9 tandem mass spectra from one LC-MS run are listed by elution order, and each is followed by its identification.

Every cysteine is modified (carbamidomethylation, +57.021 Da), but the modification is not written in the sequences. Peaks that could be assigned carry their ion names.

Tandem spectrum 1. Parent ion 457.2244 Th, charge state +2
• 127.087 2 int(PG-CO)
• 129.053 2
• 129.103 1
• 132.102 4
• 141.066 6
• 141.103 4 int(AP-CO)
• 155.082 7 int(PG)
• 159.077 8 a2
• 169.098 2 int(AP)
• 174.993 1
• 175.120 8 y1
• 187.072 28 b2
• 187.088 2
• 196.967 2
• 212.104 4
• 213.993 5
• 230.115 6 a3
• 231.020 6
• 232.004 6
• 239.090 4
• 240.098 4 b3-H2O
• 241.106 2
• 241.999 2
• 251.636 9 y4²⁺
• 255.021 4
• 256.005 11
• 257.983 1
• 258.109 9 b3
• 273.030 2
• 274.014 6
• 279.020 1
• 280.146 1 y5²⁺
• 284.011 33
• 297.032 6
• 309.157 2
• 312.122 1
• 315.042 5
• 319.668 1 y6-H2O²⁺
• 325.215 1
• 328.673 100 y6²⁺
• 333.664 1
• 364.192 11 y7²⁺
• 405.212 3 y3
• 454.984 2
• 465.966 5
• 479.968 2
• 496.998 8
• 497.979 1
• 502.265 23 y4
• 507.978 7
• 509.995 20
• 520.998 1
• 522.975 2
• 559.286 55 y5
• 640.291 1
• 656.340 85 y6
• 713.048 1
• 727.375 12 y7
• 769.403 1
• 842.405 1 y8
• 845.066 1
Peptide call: ADAPGPTER (0.99)
Mass error: +4.5 ppm
Observed mass: 912.434 Da

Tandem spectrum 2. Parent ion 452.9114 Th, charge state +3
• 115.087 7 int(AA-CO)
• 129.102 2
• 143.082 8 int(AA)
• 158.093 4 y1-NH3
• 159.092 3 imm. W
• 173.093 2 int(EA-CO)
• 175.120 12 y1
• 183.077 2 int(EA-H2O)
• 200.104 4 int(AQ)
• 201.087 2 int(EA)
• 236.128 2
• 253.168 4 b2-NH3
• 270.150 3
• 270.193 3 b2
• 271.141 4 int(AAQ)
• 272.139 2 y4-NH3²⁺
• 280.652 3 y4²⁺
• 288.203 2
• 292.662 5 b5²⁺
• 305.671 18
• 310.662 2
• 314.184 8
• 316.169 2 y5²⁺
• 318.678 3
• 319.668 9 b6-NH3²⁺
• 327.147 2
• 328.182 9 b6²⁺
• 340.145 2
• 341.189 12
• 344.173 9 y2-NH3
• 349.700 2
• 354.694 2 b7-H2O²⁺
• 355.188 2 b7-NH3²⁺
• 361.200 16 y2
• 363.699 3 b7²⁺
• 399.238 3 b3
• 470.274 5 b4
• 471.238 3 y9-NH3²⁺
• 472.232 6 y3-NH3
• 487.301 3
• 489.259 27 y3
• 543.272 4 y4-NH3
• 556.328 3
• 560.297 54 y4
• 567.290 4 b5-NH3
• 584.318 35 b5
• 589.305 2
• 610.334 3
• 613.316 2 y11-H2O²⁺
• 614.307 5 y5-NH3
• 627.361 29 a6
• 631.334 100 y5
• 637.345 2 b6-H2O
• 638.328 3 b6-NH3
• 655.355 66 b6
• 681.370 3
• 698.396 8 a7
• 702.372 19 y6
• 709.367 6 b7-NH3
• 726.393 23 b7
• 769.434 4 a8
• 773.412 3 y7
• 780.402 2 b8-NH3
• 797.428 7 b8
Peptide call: LREANAAAAQWR (0.99)
Mass error: +4.8 ppm
Observed mass: 1355.712 Da

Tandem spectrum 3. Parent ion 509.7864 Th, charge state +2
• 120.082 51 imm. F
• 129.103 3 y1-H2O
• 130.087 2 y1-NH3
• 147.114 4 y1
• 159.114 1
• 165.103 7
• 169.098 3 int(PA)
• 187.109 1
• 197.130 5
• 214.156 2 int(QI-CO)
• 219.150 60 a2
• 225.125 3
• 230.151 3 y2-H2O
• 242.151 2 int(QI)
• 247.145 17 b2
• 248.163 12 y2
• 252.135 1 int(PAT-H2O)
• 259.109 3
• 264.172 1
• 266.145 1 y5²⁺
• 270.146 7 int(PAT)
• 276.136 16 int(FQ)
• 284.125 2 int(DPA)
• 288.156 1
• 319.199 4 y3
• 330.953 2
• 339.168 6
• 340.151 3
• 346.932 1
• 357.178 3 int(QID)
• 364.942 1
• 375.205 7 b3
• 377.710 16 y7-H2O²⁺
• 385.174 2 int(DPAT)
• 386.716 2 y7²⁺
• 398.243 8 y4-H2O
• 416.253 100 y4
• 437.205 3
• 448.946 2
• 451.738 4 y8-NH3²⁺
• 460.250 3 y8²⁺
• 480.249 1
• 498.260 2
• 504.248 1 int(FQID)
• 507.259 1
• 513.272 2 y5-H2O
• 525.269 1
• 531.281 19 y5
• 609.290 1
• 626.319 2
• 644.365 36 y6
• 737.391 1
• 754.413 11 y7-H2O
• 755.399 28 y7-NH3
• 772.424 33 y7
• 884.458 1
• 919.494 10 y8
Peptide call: VFQIDPATK (0.99)
Mass error: +8.6 ppm
Observed mass: 1017.558 Da

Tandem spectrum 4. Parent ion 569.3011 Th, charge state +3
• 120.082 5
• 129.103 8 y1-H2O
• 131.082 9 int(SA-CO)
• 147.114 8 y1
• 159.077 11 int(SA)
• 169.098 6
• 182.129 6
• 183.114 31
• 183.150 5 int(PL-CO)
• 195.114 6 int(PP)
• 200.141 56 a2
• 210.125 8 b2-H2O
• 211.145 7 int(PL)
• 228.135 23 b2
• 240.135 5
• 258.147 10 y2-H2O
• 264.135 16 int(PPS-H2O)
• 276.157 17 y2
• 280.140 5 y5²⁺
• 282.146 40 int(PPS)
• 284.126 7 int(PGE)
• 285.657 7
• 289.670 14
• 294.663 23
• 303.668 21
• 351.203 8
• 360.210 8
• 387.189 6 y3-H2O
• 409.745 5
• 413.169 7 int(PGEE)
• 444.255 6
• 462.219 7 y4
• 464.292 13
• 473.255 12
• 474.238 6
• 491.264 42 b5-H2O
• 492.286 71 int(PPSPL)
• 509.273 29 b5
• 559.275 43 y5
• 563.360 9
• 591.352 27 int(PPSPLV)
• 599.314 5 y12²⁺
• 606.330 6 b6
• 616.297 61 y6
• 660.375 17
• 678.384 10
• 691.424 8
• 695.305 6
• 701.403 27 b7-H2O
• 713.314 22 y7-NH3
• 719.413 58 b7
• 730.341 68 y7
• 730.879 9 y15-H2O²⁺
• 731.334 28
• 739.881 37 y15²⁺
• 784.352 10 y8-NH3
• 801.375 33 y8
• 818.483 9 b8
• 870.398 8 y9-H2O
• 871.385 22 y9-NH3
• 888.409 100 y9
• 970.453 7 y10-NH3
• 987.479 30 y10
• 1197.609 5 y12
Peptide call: QVPPSPLVSANGPGEEK (0.99)
Mass error: +7.7 ppm
Observed mass: 1704.881 Da

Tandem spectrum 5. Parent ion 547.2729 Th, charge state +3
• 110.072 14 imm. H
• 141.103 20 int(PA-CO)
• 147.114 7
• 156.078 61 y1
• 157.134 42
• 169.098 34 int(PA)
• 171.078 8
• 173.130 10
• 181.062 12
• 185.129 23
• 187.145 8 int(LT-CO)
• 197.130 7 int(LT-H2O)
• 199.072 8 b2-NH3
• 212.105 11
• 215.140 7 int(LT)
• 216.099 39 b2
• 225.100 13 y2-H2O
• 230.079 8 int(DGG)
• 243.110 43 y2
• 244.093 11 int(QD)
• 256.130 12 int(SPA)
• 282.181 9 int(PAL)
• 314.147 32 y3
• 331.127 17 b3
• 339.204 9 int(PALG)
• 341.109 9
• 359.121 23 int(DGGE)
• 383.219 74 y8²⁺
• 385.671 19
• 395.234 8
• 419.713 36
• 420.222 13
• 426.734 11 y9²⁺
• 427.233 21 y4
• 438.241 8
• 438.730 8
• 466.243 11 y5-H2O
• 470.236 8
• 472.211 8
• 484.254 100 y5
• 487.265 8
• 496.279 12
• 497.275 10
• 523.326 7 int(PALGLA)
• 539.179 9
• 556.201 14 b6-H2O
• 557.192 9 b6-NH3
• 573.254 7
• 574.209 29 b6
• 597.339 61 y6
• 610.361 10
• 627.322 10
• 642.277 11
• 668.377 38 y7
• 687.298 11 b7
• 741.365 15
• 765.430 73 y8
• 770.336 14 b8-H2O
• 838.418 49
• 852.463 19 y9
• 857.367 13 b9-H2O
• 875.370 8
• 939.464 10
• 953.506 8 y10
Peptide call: SQDGGELTSPALGLASH (0.99)
Mass error: +7.3 ppm
Observed mass: 1638.797 Da
Looks chimeric with: AIINSTVTPNMTFTK, charge 3, m/z 546.63; its peaks: y1 (147.114), b2 (185.129), y3 (395.234), y4 (496.279), y5 (627.322), y6 (741.365), y7 (838.418), y8 (939.464)

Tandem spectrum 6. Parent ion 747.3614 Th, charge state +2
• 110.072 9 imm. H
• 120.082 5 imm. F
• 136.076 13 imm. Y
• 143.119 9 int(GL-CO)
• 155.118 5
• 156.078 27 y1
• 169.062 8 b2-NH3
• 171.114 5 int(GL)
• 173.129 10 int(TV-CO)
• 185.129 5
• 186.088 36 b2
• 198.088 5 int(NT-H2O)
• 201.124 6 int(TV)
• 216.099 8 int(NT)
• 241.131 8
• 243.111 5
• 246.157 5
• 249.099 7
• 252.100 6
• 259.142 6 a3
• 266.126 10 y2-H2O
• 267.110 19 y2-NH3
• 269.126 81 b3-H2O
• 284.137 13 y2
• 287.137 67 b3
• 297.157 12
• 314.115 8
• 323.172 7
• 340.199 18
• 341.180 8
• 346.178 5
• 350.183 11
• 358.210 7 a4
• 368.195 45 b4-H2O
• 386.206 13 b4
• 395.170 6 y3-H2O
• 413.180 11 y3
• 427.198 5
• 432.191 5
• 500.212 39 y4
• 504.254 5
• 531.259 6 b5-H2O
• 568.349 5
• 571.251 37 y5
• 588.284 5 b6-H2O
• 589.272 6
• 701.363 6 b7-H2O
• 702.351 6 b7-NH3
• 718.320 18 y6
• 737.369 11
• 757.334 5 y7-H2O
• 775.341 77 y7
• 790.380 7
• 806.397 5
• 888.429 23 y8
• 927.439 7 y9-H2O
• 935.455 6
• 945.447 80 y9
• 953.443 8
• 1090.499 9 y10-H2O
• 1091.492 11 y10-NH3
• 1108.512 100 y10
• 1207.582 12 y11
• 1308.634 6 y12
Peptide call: ANTVYGLGFASEQH (0.99)
Mass error: +9.1 ppm
Observed mass: 1492.708 Da

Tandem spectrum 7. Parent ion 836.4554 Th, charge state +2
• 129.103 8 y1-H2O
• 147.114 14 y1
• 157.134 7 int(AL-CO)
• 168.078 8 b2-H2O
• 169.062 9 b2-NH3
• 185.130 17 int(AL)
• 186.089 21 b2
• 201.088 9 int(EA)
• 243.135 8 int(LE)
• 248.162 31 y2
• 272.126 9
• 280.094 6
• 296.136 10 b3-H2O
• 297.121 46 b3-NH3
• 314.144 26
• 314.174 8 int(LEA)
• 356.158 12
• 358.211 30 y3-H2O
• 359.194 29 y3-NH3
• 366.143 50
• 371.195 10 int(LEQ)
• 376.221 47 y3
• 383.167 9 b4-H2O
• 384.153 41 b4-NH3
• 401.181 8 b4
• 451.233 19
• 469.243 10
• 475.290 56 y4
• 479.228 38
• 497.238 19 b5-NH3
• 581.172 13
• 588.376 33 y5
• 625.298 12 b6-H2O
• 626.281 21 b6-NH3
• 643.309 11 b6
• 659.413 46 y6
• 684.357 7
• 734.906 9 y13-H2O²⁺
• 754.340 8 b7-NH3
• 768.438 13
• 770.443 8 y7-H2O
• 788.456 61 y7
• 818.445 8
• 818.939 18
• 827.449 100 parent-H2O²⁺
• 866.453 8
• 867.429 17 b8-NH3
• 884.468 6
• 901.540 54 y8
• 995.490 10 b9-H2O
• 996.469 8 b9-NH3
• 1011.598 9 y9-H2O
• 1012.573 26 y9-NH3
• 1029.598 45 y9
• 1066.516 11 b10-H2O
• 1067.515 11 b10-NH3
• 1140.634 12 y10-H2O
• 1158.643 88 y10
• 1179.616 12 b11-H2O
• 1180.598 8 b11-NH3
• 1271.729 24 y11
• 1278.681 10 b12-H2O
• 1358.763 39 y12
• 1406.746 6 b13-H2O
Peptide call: QGQSLEQLEALVQTK (0.99)
Mass error: +7.4 ppm
Observed mass: 1670.896 Da

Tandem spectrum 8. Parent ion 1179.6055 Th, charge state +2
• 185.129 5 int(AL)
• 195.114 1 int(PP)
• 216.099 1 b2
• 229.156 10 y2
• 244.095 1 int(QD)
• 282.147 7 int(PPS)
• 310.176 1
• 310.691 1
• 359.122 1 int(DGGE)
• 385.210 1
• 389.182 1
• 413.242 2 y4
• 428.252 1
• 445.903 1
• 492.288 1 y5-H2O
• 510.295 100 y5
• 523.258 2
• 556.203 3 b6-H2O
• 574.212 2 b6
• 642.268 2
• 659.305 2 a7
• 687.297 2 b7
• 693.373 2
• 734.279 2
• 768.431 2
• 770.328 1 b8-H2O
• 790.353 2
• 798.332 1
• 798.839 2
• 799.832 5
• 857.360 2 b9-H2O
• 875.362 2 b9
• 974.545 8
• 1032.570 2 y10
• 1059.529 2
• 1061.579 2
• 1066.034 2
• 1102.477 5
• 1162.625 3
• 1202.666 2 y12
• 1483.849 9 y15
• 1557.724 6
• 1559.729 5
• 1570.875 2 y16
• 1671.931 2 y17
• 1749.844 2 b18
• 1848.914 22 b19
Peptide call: SQDGGELTSPALGLASHQVPPSPL (0.90)
Mass error: +4.3 ppm
Observed mass: 2357.196 Da

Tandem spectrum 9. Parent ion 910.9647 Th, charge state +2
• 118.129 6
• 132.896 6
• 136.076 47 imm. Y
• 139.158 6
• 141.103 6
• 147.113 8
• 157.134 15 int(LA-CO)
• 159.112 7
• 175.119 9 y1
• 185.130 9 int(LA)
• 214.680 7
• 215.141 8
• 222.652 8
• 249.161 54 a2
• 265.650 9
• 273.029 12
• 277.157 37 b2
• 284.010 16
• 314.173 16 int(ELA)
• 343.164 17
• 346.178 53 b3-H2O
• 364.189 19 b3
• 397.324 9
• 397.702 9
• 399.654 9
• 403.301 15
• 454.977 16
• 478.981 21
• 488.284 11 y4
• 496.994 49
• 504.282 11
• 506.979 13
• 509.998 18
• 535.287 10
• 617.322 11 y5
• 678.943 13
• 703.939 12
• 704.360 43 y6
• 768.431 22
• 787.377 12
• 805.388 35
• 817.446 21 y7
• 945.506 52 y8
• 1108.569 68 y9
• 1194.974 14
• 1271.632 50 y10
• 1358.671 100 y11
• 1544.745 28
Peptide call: LYSVSYYQLSEELAR (0.99)
Mass error: +8.6 ppm
Observed mass: 1819.915 Da

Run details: The sample under study is from Homo sapiens. Fragmentation mode: HCD.